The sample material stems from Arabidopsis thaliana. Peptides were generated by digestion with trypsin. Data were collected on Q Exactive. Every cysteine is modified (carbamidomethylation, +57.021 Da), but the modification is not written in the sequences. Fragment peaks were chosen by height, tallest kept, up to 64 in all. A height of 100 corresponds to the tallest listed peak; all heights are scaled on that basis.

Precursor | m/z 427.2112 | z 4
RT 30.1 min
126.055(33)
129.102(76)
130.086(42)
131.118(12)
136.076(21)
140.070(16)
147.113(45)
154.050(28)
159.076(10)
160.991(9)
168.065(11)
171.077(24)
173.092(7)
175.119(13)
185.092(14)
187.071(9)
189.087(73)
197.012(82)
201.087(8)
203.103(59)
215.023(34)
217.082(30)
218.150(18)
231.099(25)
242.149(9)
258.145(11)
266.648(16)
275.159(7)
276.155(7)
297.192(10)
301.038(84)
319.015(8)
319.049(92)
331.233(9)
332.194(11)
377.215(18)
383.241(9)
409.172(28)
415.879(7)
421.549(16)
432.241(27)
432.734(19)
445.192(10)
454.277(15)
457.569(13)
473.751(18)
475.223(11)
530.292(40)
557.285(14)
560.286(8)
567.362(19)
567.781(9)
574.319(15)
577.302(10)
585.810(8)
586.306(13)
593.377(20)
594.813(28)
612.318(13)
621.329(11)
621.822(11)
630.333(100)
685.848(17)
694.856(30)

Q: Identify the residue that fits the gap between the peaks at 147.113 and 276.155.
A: The gap amounts to 129.042; the matching residue is glutamate (E) at residue mass 129.043.

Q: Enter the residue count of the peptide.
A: The peptide has 14 residues.

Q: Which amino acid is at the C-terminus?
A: Lysine (K)

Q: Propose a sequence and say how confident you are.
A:
  SETEAELEREKQEK, very high, 99%

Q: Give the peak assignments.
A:
ion	m/z
y(1) +K	147.113
y(2) +E	276.155
y(7)(2+)	473.751
y(8)(2+) +L	530.292
y(9)(2+) +E	594.813
y(10)(2+) +A	630.333
y(11)(2+) +E	694.856
b(2) +SE	217.082
y(1)-H2O	129.102
y(1)-NH3	130.086
y(2)-H2O	258.145
y(9)-H2O(2+)	585.810
y(9)-NH3(2+)	586.306
y(10)-H2O(2+)	621.329
y(10)-NH3(2+)	621.822
y(11)-H2O(2+)	685.848
a(2)	189.087

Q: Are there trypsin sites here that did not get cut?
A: 2, C-terminal to R9 and K11.

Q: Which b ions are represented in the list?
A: b2.

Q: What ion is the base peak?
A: The signal at m/z 630.333 corresponds to y(10)(2+), namely the last 10 residues (AELEREKQEK), charge 2+.